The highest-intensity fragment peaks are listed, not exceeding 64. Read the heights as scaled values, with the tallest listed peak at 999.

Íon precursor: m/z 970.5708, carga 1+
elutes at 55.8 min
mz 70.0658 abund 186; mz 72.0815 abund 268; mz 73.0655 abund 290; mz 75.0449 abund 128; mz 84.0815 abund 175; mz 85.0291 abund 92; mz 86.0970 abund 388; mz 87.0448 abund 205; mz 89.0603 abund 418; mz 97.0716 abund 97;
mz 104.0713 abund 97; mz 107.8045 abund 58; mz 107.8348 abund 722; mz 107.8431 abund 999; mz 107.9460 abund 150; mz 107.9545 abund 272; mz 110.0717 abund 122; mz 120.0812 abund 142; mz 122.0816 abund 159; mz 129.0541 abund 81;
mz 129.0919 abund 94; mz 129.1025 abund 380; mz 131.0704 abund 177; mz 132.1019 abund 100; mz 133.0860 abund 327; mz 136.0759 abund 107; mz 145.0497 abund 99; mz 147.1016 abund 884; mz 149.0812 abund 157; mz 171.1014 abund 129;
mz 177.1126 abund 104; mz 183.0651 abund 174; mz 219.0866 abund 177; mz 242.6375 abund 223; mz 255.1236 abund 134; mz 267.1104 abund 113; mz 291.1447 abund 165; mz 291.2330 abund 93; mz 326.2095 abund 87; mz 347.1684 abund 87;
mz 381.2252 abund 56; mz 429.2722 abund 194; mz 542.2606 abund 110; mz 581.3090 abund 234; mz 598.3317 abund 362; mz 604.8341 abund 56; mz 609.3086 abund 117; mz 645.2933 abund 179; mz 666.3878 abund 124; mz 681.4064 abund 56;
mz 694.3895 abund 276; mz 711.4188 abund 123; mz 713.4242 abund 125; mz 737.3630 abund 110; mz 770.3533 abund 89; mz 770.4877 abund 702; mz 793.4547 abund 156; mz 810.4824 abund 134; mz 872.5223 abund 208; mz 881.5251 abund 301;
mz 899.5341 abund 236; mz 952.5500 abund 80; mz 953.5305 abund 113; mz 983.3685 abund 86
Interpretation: AELQRLVAA
Estimated confidence: 0.99
Formula: C42H75N13O13
Calculated monoisotopic mass: 969.5607 Da
Error: +2.9 ppm
Protein's organism: Homo sapiens
Precursor neutral mass: 969.564 Da
Residues the ladder does not order: L3-R5
What each peak is: imm(V) 72.0815, imm(L/I) 86.0970, b5-NH3 581.3090, b5 598.3317, b6-NH3 694.3895, b6 711.4188, y7 770.4877, b7-NH3 793.4547, b7 810.4824, b8 881.5251, y8 899.5341, precursor-H2O 952.5500, precursor-NH3 953.5305

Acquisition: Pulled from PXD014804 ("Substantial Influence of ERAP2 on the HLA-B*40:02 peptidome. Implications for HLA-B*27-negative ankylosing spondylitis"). Sample: Homo sapiens. The sample: strain: HMy2.C1R transfected with HLA-B*40:02; material: B lymphoblastoid cells; extract: HLA class I-bound peptides (W6/32 immunoaffinity, acid elution). Measurement was carried out with no protease digestion. How were the spectra acquired? On Q Exactive, using HCD.